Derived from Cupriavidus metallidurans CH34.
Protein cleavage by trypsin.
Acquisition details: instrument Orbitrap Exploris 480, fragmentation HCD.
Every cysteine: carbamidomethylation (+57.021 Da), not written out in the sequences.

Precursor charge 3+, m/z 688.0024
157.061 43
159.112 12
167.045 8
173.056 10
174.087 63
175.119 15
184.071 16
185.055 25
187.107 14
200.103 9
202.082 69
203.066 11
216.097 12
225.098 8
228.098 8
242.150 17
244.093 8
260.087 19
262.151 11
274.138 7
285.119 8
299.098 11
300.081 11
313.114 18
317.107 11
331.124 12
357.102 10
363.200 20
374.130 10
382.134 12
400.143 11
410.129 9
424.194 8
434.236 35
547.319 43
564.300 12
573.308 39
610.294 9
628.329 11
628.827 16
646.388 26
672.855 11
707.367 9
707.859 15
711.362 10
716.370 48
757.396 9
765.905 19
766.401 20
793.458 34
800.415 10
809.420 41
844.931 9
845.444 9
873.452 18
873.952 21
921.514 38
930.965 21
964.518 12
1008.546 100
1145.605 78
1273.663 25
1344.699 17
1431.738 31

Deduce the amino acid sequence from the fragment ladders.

The neutral mass is 2060.985 Da for the 3+ precursor at m/z 688.0024.

y series, C-terminal end first, starting from the mass of water plus a proton (19.018):
y1 175.119: +156.101 = R
y2 262.151: +87.032 = S
y3 363.200: +101.049 = T
y4 434.236: +71.036 = A
y5 547.319: +113.083 = L/I
y6 646.388: +99.069 = V
y7 793.458: +147.070 = F
y8 921.514: +128.056 = Q
y9 1008.546: +87.032 = S
y10 1145.605: +137.059 = H
y11 1273.663: +128.058 = Q
y12 1344.699: +71.036 = A
y13 1431.738: +87.039 = S
MH+ exceeds the last y ion by 630.25, corresponding to residues not identified by this step

Reading the b ions from the N-terminus, with a proton (1.007) as the start:
b2 202.082: +201.075 = a gap that could be N + S
b3 317.107: +115.025 = D
b4 374.130: +57.023 = G

Joining the ladders at b 374.130 and y 1431.738: 257.13 = a gap that could be A + W, or E + K, or R + T

Reading, N- to C-terminus: {201.075}DG{257.13}SAQHSQFVLATSR (unresolved stretches are given as masses). I and L are not distinguished.

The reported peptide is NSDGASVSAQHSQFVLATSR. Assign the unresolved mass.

201.075 Da is NS, whose residues add up to 201.075.
257.13 Da is ASV, whose residues add up to 257.138.
The whole peptide comes to 2060.988 Da, against 2060.985 measured.

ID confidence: 99%
Fragment matches:
  175.12 y1
  262.15 y2
  363.20 y3
  434.24 y4
  547.32 y5
  646.39 y6
  793.46 y7
  921.51 y8
  1008.55 y9
  1145.61 y10
  573.31 y10(2+)
  1273.66 y11
  1344.70 y12
  672.86 y12(2+)
  1431.74 y13
  716.37 y13(2+)
  765.91 y14(2+)
  809.42 y15(2+)
  844.93 y16(2+)
  873.45 y17(2+)
  930.97 y18(2+)
  202.08 b2
  317.11 b3
  374.13 b4
  564.30 y10-18(2+)
  628.33 y11-18(2+)
  628.83 y11-17(2+)
  707.37 y13-18(2+)
  707.86 y13-17(2+)
  757.40 y14-17(2+)
  800.42 y15-18(2+)
  184.07 b2-18
  185.06 b2-17
  299.10 b3-18
  300.08 b3-17
  357.10 b4-17
  174.09 a2
  159.11 internal SV-28
  173.06 internal DG
  187.11 internal SV
  200.10 internal AQ
  203.07 internal SD
  216.10 internal SQ
  225.10 internal HS
  244.09 internal DGA
  260.09 internal SDG
  274.14 internal SVS
  331.12 internal SDGA
  424.19 internal SAQH
  766.40 y14(2+) 13C
  873.95 y17(2+) 13C